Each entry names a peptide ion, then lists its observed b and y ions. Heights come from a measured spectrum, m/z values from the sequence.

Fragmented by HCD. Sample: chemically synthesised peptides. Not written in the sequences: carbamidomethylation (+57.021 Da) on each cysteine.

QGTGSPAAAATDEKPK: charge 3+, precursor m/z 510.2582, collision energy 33
147.11 31 y1
244.17 89 y2
394.71 29 y7^2
430.23 34 y8^2
501.30 54 y4
549.79 62 y11^2
616.33 43 y5
717.38 100 y6
788.41 75 y7
859.45 60 y8
930.49 27 y9

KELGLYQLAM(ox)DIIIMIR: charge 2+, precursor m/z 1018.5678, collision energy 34
175.12 100 y1
258.14 29 b2
288.20 17 y2
371.23 12 b3
428.25 10 b4
704.40 15 b6
832.46 23 b7
945.54 45 b8

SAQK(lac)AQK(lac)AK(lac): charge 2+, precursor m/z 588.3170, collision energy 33
159.08 10 b2
219.13 100 y1
244.13 1 b4^2
287.14 13 b3
290.17 78 y2
443.74 5 b7^2
479.25 1 b8^2
487.25 29 b4
490.29 32 y3
558.29 25 b5
618.35 6 y4
686.35 14 b6
689.38 3 y5
886.46 11 b7
889.50 1 y6
957.50 5 b8

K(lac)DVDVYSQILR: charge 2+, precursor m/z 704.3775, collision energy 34
175.12 29 y1
288.20 13 y2
316.15 88 b2
401.29 7 y3
415.22 40 b3
529.35 9 y4
530.25 32 b4
560.78 1 b9^2
604.32 3 y10^2
616.38 41 y5
629.31 5 b5
779.44 100 y6
878.51 60 y7
993.54 93 y8
1092.60 67 y9
1207.63 42 y10

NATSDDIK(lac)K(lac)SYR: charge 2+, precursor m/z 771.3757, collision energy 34
175.12 25 y1
186.09 34 b2
287.14 10 b3
338.18 14 y2
425.21 48 y3
625.33 56 y4
825.45 88 y5
938.53 44 y6
1053.56 49 y7
1168.58 59 y8
1255.62 100 y9
1356.66 75 y10

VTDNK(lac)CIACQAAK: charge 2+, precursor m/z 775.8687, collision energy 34
147.11 80 y1
201.12 82 b2
218.15 60 y2
289.19 81 y3
417.25 44 y4
430.19 100 b4
618.30 24 y10^2
630.31 39 b5
675.81 16 y11^2
1235.59 74 y10
1350.61 27 y11

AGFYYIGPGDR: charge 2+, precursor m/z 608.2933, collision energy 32
129.07 8 b2
175.12 36 y1
276.13 56 b3
290.15 2 y2
307.67 2 y6^2
347.17 3 y3
439.20 13 b4
444.22 25 y4
501.24 100 y5
602.26 7 b5
614.33 54 y6
772.37 1 b7
777.39 55 y7
869.42 2 b8
940.45 30 y8
1087.52 3 y9
1144.54 1 y10

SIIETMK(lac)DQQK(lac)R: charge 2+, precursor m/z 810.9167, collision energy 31
175.12 100 y1
201.12 70 b2
314.21 30 b3
375.24 15 y2
443.25 7 b4
473.75 6 y6^2
503.29 8 y3
631.35 25 y4
746.38 50 y5
875.45 1 b7
946.50 39 y6
1077.54 27 y7
1178.58 27 y8
1307.63 25 y9
1420.71 8 y10

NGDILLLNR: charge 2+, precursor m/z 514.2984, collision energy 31
172.07 59 b2
175.12 20 y1
287.10 62 b3
289.16 14 y2
314.71 1 y5^2
371.25 1 y6^2
400.18 11 b4
402.25 39 y3
457.28 1 y8^2
513.27 4 b5
515.33 100 y4
626.35 1 b6
628.41 93 y5
739.43 2 b7
741.50 37 y6
853.48 1 b8
856.53 18 y7
913.55 10 y8

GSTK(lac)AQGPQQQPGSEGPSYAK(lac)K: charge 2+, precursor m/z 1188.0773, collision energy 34
147.11 9 y1
347.23 36 y2
418.27 22 y3
581.33 14 y4
765.41 24 y6
822.44 37 y7
1038.51 18 y9
1192.58 100 y11